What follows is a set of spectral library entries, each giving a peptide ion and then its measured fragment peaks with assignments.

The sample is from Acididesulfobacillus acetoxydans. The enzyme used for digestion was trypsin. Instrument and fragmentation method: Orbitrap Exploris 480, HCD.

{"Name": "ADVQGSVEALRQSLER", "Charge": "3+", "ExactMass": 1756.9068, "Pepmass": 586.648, "peakList": [[101.072, 0.092, "imm Q"], [102.056, 0.057, "imm E"], [104.054, 0.067], [110.072, 0.262], [120.081, 0.567], [129.103, 0.315], [136.077, 0.200], [141.067, 0.045], [147.114, 0.049], [157.135, 0.048], [159.078, 0.066, "a2"], [175.120, 0.163, "y1"], [186.090, 0.041], [187.074, 0.084, "b2"], [187.108, 0.037], [197.129, 0.034], [203.122, 0.048], [219.151, 0.041], [223.155, 0.043], [227.105, 0.041], [228.136, 0.088], [232.142, 0.132], [240.135, 0.036], [260.145, 0.043], [267.151, 0.279], [272.173, 0.045], [286.141, 0.044, "b3"], [295.146, 0.286], [303.176, 0.056], [343.212, 0.037], [347.170, 0.069], [394.217, 0.056], [413.161, 0.036], [431.173, 0.035], [431.242, 0.065], [463.304, 0.053], [485.601, 0.042], [486.784, 0.082, "y8^2+"], [494.261, 0.057], [506.287, 0.070], [521.832, 0.039], [524.627, 0.048, "y14^3+"], [525.281, 0.100], [530.279, 0.090], [545.747, 0.039], [550.806, 0.065], [551.305, 0.083, "y9^2+"], [553.647, 0.036], [557.311, 0.045], [559.308, 0.104], [577.169, 0.078], [578.305, 0.107], [582.797, 0.035], [588.816, 0.040], [592.317, 0.051], [600.844, 0.072, "y10^2+"], [602.333, 0.039], [610.351, 0.037], [618.386, 0.093], [619.335, 0.057], [619.665, 0.085], [644.355, 0.161, "y11^2+"], [648.203, 0.220], [656.357, 0.049], [664.350, 0.041, "y12-NH3^2+"], [672.434, 0.039], [672.868, 1.000, "y12^2+"], [684.022, 0.040], [685.366, 0.073], [689.397, 0.039], [710.382, 0.036], [718.343, 0.035], [718.883, 0.152, "b14-H2O^2+"], [724.441, 0.070], [728.388, 0.359, "y13-NH3^2+"], [736.899, 0.631, "y13^2+"], [739.384, 0.036], [741.359, 0.050], [749.037, 0.046], [758.419, 0.057], [772.405, 0.075], [779.248, 0.334], [785.521, 0.044], [786.432, 0.167, "y14^2+"], [788.397, 0.034], [789.412, 0.059], [803.406, 0.215], [819.916, 0.048], [843.948, 0.079, "y15^2+"], [870.943, 0.064], [871.466, 0.077], [878.319, 0.338], [884.460, 0.041], [884.936, 0.068], [885.442, 0.101], [914.567, 0.099], [936.506, 0.056], [942.994, 0.048], [1025.406, 0.066], [1170.624, 0.039]]}
Assignment confidence: very high